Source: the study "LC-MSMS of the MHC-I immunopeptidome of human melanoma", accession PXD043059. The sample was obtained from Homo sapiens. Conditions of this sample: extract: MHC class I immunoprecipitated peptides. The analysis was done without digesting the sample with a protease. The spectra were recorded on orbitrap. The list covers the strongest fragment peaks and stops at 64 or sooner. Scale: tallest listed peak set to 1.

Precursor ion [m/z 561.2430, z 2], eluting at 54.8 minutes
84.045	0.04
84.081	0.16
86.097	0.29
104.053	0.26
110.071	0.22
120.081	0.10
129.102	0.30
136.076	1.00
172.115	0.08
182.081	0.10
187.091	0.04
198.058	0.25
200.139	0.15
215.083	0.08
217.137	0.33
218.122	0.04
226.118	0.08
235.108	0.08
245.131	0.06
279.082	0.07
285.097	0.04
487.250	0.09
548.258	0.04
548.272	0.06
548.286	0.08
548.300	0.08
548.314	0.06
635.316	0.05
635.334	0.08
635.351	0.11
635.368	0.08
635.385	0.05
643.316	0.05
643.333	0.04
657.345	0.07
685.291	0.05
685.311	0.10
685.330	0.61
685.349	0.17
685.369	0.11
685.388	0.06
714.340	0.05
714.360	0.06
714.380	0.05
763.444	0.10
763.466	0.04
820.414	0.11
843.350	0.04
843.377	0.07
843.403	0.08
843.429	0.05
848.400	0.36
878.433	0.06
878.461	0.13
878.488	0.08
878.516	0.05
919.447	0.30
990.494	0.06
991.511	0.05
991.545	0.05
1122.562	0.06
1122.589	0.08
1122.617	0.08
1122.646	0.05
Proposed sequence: M[+15.9949]MEAFASRY (confidence 60%) or MM[+15.9949]EAFASRY (confidence 35%)
Protein match: Cytohesin-3 (CYTH3, O43739) | Protein positions: 168-176 | Taxon: Homo sapiens
Marked peaks (top candidate): Imm-E-H2O at 84.05 | Imm-M at 104.05 | Imm-F at 120.08 | Imm-Y at 136.08 | y1 at 182.08 | b2-CH4SO at 215.08 | b2 at 279.08 | y5 at 643.32 | y6 at 714.36 | y7 at 843.40